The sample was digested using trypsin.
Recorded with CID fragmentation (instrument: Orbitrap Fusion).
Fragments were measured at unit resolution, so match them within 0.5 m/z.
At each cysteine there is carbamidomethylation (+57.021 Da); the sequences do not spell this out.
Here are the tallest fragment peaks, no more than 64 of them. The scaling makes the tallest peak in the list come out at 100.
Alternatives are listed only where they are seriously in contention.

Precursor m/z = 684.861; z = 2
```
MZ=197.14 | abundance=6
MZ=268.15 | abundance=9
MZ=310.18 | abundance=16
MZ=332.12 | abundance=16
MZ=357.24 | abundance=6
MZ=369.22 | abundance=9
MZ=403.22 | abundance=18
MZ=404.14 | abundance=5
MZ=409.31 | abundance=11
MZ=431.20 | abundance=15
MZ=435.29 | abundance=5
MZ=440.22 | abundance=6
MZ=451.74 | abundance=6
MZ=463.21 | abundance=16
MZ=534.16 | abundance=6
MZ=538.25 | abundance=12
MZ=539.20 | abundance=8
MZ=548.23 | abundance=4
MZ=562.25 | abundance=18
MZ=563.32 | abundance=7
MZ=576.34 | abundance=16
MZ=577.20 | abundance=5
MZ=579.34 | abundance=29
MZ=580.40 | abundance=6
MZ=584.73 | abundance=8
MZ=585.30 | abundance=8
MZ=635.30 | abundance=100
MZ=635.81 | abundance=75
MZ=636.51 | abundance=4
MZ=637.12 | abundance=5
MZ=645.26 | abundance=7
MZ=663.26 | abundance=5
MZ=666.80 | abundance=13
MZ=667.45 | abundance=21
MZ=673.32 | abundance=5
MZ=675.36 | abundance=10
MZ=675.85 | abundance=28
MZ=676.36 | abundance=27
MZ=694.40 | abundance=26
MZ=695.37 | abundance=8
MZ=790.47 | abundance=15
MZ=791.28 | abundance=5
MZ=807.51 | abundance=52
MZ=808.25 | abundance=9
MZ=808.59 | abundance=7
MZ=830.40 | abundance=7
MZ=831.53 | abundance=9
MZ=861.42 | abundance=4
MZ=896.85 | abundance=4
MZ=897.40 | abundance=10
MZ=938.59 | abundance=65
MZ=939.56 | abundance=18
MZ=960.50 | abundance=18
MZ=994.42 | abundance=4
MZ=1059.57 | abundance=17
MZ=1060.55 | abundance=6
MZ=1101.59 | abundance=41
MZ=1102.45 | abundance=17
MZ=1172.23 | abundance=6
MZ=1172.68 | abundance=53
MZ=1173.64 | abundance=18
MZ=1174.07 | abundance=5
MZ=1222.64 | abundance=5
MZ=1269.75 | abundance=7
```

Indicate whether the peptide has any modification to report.
The answer is no.

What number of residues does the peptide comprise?
Residue count: 12.

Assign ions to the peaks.
| m/z | ion |
|---|---|
| 635.30 | y11^2 |
| 938.59 | y8 |
| 1172.68 | y10 |
| 807.51 | y7 |
| 1101.59 | y9 |
| 579.34 | y5 |
| 675.85 | precursor-18^2 |
| 694.40 | y6 |
| 960.50 | b9 |
| 403.22 | a4 |
| 562.25 | b5 |
| 939.56 | y8 iso1 |
| 1173.64 | y10 iso1 |
| 1059.57 | b10 |
| 1102.45 | y9 iso1 |
| 310.18 | y2 |
| 790.47 | b7 or y7-17 |
| 431.20 | b4 |
| 409.31 | y3 |
| 675.36 | b6 |
| 268.15 | b3 |
| 695.37 | y6 iso1 |
| 1269.75 | y11 |
| 830.40 | b8-17 |
| 563.32 | b5 iso1 |
| 1060.55 | b10 iso1 |
| 580.40 | y5 iso1 |
| 197.14 | b2 |
| 1222.64 | b11 |

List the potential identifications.
1. VPAYMIDGLVYK (0.99)

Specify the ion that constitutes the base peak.
The peak at m/z 635.30 comes from y11^2, that is, the last 11 residues (PAYMIDGLVYK), charge 2+.

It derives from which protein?
Uncharacterized protein (AB1Y20_015871, A0AB34K264), residues 227 to 238.